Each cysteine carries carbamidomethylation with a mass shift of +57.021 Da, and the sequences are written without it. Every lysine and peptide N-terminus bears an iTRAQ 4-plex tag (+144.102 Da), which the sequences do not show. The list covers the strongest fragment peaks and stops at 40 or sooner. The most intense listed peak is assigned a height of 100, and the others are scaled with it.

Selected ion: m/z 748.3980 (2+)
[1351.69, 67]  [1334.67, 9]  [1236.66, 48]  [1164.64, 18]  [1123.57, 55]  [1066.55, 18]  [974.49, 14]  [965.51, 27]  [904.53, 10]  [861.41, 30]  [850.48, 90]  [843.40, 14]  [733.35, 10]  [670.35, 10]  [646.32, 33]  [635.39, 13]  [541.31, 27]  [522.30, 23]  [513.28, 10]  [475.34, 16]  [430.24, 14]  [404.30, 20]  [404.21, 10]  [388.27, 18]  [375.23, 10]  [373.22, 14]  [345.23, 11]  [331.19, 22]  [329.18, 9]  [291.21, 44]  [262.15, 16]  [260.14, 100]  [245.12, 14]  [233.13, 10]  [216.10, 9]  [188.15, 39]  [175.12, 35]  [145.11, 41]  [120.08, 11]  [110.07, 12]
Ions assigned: 120.08 -> Imm-F | 145.11 -> intact tag | 175.12 -> y1 | 216.10 -> internal-SQ | 245.12 -> y2-NH3 | 260.14 -> b1 | 262.15 -> y2 | 329.18 -> internal-SQI | 345.23 -> a2 | 373.22 -> b2 | 375.23 -> y3 | 430.24 -> b3 | 513.28 -> b4-H2O | 522.30 -> y4 | 635.39 -> y5 | 646.32 -> b5 | 733.35 -> b6 | 843.40 -> b7-H2O | 850.48 -> y7 | 861.41 -> b7 | 965.51 -> y8 | 974.49 -> b8 | 1066.55 -> y9 | 1123.57 -> y10 | 1236.66 -> y11
Suggested sequence: DLGTDSQIFISR - firm, 99%
Mass error: +1.0 ppm
Bonds covered: 11 of 11
From protein: Rab GDP dissociation inhibitor beta (Gdi2, Q61598)
Protein positions: 391-402
Observed mass: 1494.781 Da

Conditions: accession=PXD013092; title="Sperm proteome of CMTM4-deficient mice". Sample source (organism): Mus musculus. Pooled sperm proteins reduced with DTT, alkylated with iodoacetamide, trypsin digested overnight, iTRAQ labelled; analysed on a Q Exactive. Recorded for this sample: material: sperm; itraq mix: Cmtm4 knockout and wild type. Proteins were proteolysed with trypsin. Run on Q Exactive.